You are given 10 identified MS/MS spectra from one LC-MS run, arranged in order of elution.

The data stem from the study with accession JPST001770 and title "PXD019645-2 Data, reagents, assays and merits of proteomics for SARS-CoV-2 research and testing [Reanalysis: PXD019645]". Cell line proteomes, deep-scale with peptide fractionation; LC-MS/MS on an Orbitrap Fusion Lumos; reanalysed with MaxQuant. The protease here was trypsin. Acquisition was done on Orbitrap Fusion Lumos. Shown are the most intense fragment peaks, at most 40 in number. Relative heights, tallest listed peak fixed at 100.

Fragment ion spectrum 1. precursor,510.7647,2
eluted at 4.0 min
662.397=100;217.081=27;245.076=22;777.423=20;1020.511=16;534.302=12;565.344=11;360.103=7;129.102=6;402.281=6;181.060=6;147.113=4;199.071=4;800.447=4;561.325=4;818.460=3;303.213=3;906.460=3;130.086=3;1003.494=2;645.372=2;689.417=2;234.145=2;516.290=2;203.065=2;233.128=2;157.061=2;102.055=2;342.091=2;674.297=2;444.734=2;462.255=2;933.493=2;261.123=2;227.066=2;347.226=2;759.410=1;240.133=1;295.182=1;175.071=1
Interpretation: SDEKVDLSK
Match probability: 90%
Ion assignments:
662.397=100 (?);217.081=27 (?);245.076=22 (?);777.423=20 (?);1020.511=16 (?);534.302=12 (?);565.344=11 (?);360.103=7 (?);129.102=6 (y1-H2O);402.281=6 (?);181.060=6 (?);147.113=4 (y1);199.071=4 (?);800.447=4 (y7-H2O);561.325=4 (y5);818.460=3 (y7);303.213=3 (?);906.460=3 (?);130.086=3 (y1-NH3);1003.494=2 (?);645.372=2 (?);689.417=2 (y6);234.145=2 (y2);516.290=2 (?);203.065=2 (b2);233.128=2 (?);157.061=2 (?);102.055=2 (E immonium);342.091=2 (?);674.297=2 (b6);444.734=2 (?);462.255=2 (y4);933.493=2 (y8);261.123=2 (?);227.066=2 (?);347.226=2 (y3);759.410=1 (?);240.133=1 (?);295.182=1 (?);175.071=1 (a2)

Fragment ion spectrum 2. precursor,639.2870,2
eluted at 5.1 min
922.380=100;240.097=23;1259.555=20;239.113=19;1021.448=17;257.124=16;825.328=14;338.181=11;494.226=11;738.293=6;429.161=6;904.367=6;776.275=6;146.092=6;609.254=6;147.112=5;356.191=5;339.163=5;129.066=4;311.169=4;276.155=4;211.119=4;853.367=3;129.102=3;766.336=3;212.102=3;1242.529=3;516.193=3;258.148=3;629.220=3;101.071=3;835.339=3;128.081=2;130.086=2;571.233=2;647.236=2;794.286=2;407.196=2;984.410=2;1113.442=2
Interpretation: QQVPSEDSMEK
Match probability: 99%
Ion assignments:
922.380=100 (y8);240.097=23 (b2-NH3);1259.555=20 (?);239.113=19 (b2-H2O);1021.448=17 (y9);257.124=16 (b2);825.328=14 (y7);338.181=11 (b3-H2O);494.226=11 (y4);738.293=6 (y6);429.161=6 (int(PSED));904.367=6 (y8-H2O);776.275=6 (?);146.092=6 (?);609.254=6 (y5);147.112=5 (y1);356.191=5 (b3);339.163=5 (b3-NH3);129.066=4 (?);311.169=4 (?);276.155=4 (y2);211.119=4 (?);853.367=3 (b8-H2O);129.102=3 (y1-H2O);766.336=3 (b7-H2O);212.102=3 (?);1242.529=3 (?);516.193=3 (int(PSEDS));258.148=3 (?);629.220=3 (?);101.071=3 (a1);835.339=3 (?);128.081=2 (?);130.086=2 (y1-NH3);571.233=2 (?);647.236=2 (int(PSEDSM));794.286=2 (?);407.196=2 (y3);984.410=2 (b9-H2O);1113.442=2 (b10-H2O)

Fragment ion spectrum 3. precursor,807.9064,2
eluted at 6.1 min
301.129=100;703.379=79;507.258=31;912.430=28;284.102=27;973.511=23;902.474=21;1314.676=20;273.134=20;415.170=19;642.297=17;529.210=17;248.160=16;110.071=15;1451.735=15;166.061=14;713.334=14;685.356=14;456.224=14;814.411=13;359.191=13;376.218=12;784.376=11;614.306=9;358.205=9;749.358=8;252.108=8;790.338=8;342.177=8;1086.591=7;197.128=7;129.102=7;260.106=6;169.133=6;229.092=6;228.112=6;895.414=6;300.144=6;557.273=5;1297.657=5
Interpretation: YHNNLAAQPVMQTK
Match probability: 99%
Ion assignments:
301.129=100 (b2);703.379=79 (y6);507.258=31 (y4);912.430=28 (b8);284.102=27 (?);973.511=23 (y9);902.474=21 (y8);1314.676=20 (y12);273.134=20 (a2);415.170=19 (b3);642.297=17 (b5);529.210=17 (b4);248.160=16 (y2);110.071=15 (H immonium);1451.735=15 (y13);166.061=14 (?);713.334=14 (b6);685.356=14 (?);456.224=14 (int(QPVM));814.411=13 (y7-NH3);359.191=13 (y3-NH3);376.218=12 (y3);784.376=11 (b7);614.306=9 (a5);358.205=9 (y3-H2O);749.358=8 (?);252.108=8 (int(HN));790.338=8 (?);342.177=8 (int(NNL));1086.591=7 (y10);197.128=7 (int(PV));129.102=7 (y1-H2O);260.106=6 (int(MQ));169.133=6 (int(PV-CO));229.092=6 (int(NN));228.112=6 (?);895.414=6 (?);300.144=6 (?);557.273=5 (int(PVMQT));1297.657=5 (y12-NH3)

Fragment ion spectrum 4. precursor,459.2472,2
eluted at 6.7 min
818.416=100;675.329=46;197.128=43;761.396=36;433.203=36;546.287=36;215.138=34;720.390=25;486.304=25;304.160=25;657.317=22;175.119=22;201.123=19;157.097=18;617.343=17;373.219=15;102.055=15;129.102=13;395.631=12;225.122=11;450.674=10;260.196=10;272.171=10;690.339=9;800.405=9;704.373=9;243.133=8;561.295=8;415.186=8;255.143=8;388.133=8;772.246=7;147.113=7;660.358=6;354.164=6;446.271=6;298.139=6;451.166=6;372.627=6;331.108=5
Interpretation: VGGSMLTPR
Match probability: 99%
Ion assignments:
818.416=100 (y8);675.329=46 (?);197.128=43 (?);761.396=36 (y7);433.203=36 (?);546.287=36 (?);215.138=34 (?);720.390=25 (?);486.304=25 (y4);304.160=25 (?);657.317=22 (?);175.119=22 (y1);201.123=19 (?);157.097=18 (b2);617.343=17 (y5);373.219=15 (y3);102.055=15 (?);129.102=13 (a2);395.631=12 (?);225.122=11 (?);450.674=10 (?);260.196=10 (?);272.171=10 (y2);690.339=9 (?);800.405=9 (y8-H2O);704.373=9 (y6);243.133=8 (?);561.295=8 (?);415.186=8 (?);255.143=8 (y2-NH3);388.133=8 (?);772.246=7 (?);147.113=7 (?);660.358=6 (?);354.164=6 (?);446.271=6 (?);298.139=6 (?);451.166=6 (?);372.627=6 (?);331.108=5 (?)

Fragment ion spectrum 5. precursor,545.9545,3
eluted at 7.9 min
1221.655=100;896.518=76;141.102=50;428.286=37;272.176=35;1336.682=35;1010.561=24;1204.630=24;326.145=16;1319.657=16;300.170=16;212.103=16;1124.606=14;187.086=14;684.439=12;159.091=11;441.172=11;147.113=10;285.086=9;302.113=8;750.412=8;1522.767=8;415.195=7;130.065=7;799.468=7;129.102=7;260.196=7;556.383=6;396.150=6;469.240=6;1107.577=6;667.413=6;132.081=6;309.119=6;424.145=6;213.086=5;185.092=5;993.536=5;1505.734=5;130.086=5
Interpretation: LWDPNNPDQKPALK
Match probability: 99%
Ion assignments:
1221.655=100 (y11);896.518=76 (y8);141.102=50 (?);428.286=37 (y4);272.176=35 (a2);1336.682=35 (y12);1010.561=24 (y9);1204.630=24 (y11-NH3);326.145=16 (int(PNN));1319.657=16 (y12-NH3);300.170=16 (b2);212.103=16 (int(PN));1124.606=14 (y10);187.086=14 (?);684.439=12 (y6);159.091=11 (W immonium);441.172=11 (int(DPNN));147.113=10 (y1);285.086=9 (?);302.113=8 (int(WD));750.412=8 (?);1522.767=8 (y13);415.195=7 (b3);130.065=7 (?);799.468=7 (y7);129.102=7 (y1-H2O);260.196=7 (y2);556.383=6 (y5);396.150=6 (?);469.240=6 (int(PDQK));1107.577=6 (y10-NH3);667.413=6 (y6-NH3);132.081=6 (?);309.119=6 (?);424.145=6 (?);213.086=5 (int(DP));185.092=5 (int(DP-CO));993.536=5 (y9-NH3);1505.734=5 (y13-NH3);130.086=5 (y1-NH3)

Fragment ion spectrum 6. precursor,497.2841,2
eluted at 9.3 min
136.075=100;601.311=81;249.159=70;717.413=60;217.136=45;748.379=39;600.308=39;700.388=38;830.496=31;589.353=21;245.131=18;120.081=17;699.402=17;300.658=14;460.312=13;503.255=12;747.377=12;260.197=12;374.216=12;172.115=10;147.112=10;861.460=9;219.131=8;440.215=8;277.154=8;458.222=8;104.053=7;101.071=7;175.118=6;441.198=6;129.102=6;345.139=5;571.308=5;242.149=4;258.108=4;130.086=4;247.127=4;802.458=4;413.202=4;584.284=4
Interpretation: YLQESLLK
Match probability: 99%
Ion assignments:
136.075=100 (Y immonium);601.311=81 (?);249.159=70 (a2);717.413=60 (y6);217.136=45 (?);748.379=39 (?);600.308=39 (?);700.388=38 (y6-NH3);830.496=31 (y7);589.353=21 (y5);245.131=18 (?);120.081=17 (?);699.402=17 (y6-H2O);300.658=14 (?);460.312=13 (y4);503.255=12 (?);747.377=12 (?);260.197=12 (y2);374.216=12 (?);172.115=10 (?);147.112=10 (y1);861.460=9 (?);219.131=8 (?);440.215=8 (?);277.154=8 (b2);458.222=8 (int(LQES));104.053=7 (?);101.071=7 (Q immonium);175.118=6 (?);441.198=6 (?);129.102=6 (y1-H2O);345.139=5 (int(QES));571.308=5 (?);242.149=4 (int(LQ));258.108=4 (int(QE));130.086=4 (y1-NH3);247.127=4 (?);802.458=4 (?);413.202=4 (?);584.284=4 (?)

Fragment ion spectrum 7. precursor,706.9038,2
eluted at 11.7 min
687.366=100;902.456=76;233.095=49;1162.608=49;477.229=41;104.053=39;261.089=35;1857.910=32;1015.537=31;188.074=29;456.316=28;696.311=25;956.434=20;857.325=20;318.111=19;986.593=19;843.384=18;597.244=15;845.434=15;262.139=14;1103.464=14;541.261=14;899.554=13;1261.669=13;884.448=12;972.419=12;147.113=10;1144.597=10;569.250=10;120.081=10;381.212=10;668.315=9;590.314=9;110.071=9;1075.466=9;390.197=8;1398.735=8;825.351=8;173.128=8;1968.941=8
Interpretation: EPSLSTQTLPVIK
Match probability: 90%
Ion assignments:
687.366=100 (?);902.456=76 (?);233.095=49 (?);1162.608=49 (?);477.229=41 (?);104.053=39 (?);261.089=35 (?);1857.910=32 (?);1015.537=31 (?);188.074=29 (?);456.316=28 (y4);696.311=25 (?);956.434=20 (?);857.325=20 (?);318.111=19 (?);986.593=19 (y9);843.384=18 (?);597.244=15 (?);845.434=15 (?);262.139=14 (?);1103.464=14 (?);541.261=14 (?);899.554=13 (y8);1261.669=13 (?);884.448=12 (?);972.419=12 (?);147.113=10 (y1);1144.597=10 (?);569.250=10 (?);120.081=10 (?);381.212=10 (?);668.315=9 (?);590.314=9 (?);110.071=9 (?);1075.466=9 (?);390.197=8 (?);1398.735=8 (?);825.351=8 (?);173.128=8 (?);1968.941=8 (?)

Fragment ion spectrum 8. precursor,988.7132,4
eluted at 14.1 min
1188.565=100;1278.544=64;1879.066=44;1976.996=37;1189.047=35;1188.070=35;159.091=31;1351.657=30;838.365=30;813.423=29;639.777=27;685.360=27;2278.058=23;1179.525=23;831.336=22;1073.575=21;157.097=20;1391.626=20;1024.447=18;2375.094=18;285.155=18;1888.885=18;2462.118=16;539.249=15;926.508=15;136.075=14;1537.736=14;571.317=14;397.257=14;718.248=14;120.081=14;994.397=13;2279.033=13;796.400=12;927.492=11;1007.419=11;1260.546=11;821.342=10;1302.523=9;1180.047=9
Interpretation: VGQYLKDEDDDLVSPPNTEGNQWYDFLQNSSHLK
Match probability: 90%
Ion assignments:
1188.565=100 (?);1278.544=64 (b11);1879.066=44 (?);1976.996=37 (?);1189.047=35 (?);1188.070=35 (?);159.091=31 (W immonium);1351.657=30 (y11);838.365=30 (?);813.423=29 (y7);639.777=27 (b11++);685.360=27 (y6);2278.058=23 (y19);1179.525=23 (?);831.336=22 (?);1073.575=21 (y9);157.097=20 (b2);1391.626=20 (b12);1024.447=18 (?);2375.094=18 (y20);285.155=18 (b3);1888.885=18 (?);2462.118=16 (y21);539.249=15 (int(YDFL));926.508=15 (y8);136.075=14 (Y immonium);1537.736=14 (y12);571.317=14 (y5);397.257=14 (y3);718.248=14 (?);120.081=14 (F immonium);994.397=13 (?);2279.033=13 (?);796.400=12 (y7-NH3);927.492=11 (?);1007.419=11 (?);1260.546=11 (b11-H2O);821.342=10 (?);1302.523=9 (?);1180.047=9 (?)

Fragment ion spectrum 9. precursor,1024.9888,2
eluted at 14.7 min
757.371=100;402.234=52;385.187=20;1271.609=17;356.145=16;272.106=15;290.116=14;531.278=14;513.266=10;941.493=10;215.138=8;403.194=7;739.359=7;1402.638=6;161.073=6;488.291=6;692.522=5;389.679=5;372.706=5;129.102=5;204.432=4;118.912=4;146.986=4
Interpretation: GMTLLMMGSADALPEEPSAK
Match probability: 90%
Ion assignments:
757.371=100 (y7);402.234=52 (y4);385.187=20 (b4-H2O);1271.609=17 (y13);356.145=16 (int(PEE));272.106=15 (b3-H2O);290.116=14 (b3);531.278=14 (y5);513.266=10 (y5-H2O);941.493=10 (y9);215.138=8 (int(TL));403.194=7 (?);739.359=7 (y7-H2O);1402.638=6 (y14);161.073=6 (a2);488.291=6 (?);692.522=5 (?);389.679=5 (?);372.706=5 (?);129.102=5 (y1-H2O);204.432=4 (?);118.912=4 (?);146.986=4 (?)

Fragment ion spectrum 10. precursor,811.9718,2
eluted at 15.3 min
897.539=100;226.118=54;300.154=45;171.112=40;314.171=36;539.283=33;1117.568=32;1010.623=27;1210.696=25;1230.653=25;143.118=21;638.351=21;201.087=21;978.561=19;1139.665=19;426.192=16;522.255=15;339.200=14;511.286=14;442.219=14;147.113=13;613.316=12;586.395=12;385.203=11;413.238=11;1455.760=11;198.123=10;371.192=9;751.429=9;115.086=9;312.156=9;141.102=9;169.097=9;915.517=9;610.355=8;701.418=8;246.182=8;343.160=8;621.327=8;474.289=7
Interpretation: VAELAELPVDNLVIK
Match probability: 98%
Ion assignments:
897.539=100 (y8);226.118=54 (?);300.154=45 (b3);171.112=40 (b2);314.171=36 (int(AEL));539.283=33 (int(PVDNL));1117.568=32 (?);1010.623=27 (y9);1210.696=25 (y11);1230.653=25 (?);143.118=21 (a2);638.351=21 (int(PVDNLV));201.087=21 (int(AE));978.561=19 (?);1139.665=19 (y10);426.192=16 (?);522.255=15 (?);339.200=14 (?);511.286=14 (?);442.219=14 (?);147.113=13 (y1);613.316=12 (b6);586.395=12 (y5);385.203=11 (?);413.238=11 (b4);1455.760=11 (?);198.123=10 (?);371.192=9 (?);751.429=9 (?);115.086=9 (?);312.156=9 (int(PVD));141.102=9 (?);169.097=9 (?);915.517=9 (?);610.355=8 (?);701.418=8 (y6);246.182=8 (?);343.160=8 (int(DNL));621.327=8 (?);474.289=7 (?)